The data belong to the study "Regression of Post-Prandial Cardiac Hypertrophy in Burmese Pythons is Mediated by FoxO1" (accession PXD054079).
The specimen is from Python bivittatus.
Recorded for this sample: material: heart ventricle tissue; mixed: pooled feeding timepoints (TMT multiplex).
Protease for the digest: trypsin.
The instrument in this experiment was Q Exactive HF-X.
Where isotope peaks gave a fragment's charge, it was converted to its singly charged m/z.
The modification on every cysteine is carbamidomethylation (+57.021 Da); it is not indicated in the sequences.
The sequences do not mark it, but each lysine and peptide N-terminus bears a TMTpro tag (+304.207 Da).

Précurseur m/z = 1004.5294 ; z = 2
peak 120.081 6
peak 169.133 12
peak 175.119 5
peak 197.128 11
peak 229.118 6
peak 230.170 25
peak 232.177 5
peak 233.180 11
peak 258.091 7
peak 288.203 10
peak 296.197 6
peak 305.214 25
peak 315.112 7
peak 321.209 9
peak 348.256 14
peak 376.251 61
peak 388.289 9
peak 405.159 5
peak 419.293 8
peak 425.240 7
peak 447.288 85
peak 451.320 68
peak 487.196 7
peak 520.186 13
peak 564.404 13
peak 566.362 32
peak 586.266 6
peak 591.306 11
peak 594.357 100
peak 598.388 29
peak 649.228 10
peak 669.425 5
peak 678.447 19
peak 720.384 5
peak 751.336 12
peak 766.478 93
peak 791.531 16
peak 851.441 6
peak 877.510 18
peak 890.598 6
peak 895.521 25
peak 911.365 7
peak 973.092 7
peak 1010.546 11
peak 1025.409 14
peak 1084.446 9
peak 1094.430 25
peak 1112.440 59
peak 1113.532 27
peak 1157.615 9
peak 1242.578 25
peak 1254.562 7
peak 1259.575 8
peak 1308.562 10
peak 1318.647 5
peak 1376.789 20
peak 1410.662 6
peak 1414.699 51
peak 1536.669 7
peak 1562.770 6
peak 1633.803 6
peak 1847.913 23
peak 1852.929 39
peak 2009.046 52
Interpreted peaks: 451.320 (y1 +K); 598.388 (y2 +F); 669.425 (y3 +A); 766.478 (y4 +P); 895.521 (y5 +E); 1010.546 (y6 +D); 1157.615 (y7 +F); 1414.699 (y9 +PC); 376.251 (b1 +A); 447.288 (b2 +A); 594.357 (b3 +F); 851.441 (b5 +PC); 1113.532 (b7 +FD); 1242.578 (b8 +E); 1410.662 (b10 +PA); 877.510 (y5-H2O); 348.256 (a1); 419.293 (a2); 566.362 (a3); 258.091 (internal-PC); 405.159 (internal-FPC); 520.186 (internal-PCFD); 649.228 (internal-PCFDE); 120.081 (imm. F); 305.214 (cleaved tag)
Leading candidate: AAFPCFDEPAFK
Est. probability: 99%
Other contenders: none found
Monoisotopic mass: 2007.0421 Da
Mass error: +1.1 ppm
Share of listed intensity explained: 59%
Bond coverage: 10 of 11
Taxon: Python bivittatus
Observed mass: 2007.044 Da
Order not shown by the fragments: P4-C5